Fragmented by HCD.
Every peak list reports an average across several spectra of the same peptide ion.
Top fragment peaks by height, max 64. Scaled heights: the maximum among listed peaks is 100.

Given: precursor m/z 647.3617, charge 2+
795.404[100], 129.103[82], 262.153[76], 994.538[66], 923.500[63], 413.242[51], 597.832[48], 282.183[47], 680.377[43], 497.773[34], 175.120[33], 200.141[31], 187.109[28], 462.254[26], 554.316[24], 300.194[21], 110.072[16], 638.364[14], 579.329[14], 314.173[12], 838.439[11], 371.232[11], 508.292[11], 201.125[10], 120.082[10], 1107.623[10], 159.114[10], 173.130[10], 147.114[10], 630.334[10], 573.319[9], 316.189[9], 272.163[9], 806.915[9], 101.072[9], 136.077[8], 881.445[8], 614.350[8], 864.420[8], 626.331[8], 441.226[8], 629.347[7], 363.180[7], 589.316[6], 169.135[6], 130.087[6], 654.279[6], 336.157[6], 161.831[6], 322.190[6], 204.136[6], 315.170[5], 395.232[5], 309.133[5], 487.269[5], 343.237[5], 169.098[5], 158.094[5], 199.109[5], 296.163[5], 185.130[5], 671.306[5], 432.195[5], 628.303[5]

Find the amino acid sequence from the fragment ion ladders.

The precursor m/z of 647.3617 at charge 2+ translates to a neutral mass of 1292.709 Da.

For the y series, read from the C-terminus and start from water plus a proton (19.018):
y1 175.120: +156.102 = R
y2 322.190: +147.070 = F
y4 508.292: +186.102 = a gap that fits S + V (order open)
y5 579.329: +71.037 = A
y6 680.377: +101.048 = T
y7 795.404: +115.027 = D
y8 923.500: +128.096 = K
y9 994.538: +71.038 = A
y10 1107.623: +113.085 = L/I
MH+ exceeds the last y ion by 186.09, corresponding to a gap that fits W, or S + V (order open)

b series from the N-terminal end, starting value H+ (1.007):
b2 187.109: +186.102 = a gap that fits S + V (order open)
b3 300.194: +113.085 = L/I
b4 371.232: +71.038 = A
b6 614.350: +243.118 = a gap that fits D + K, or G + W, or R + S (order open)

These steps get as far as (186.102 Da)LAKDTA(186.102 Da)FR, leaving the gaps open. Leu and Ile weigh the same, so both are written L.

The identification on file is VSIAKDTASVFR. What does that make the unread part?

186.102: VS, 186.100 by calculation
186.102: SV, 186.100 by calculation
Its calculated mass is 1292.709 Da, and the precursor gives 1292.709.

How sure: 99%
Ions assigned: imm(F) 120.082 | y1-NH3 158.094 | a2 159.114 | b2-H2O 169.098 | int SI-CO 173.130 | y1 175.120 | int IA 185.130 | b2 187.109 | int AK 200.141 | int SI 201.125 | int SIA 272.163 | b3-H2O 282.183 | b3 300.194 | int AKD 315.170 | y2 322.190 | a4 343.237 | b4 371.232 | y8++ 462.254 | y9++ 497.773 | y4 508.292 | y10++ 554.316 | y5 579.329 | y11-NH3++ 589.316 | y11++ 597.832 | b6 614.350 | parent-H2O++ 638.364 | y6 680.377 | y7 795.404 | y8 923.500 | y9 994.538 | y10 1107.623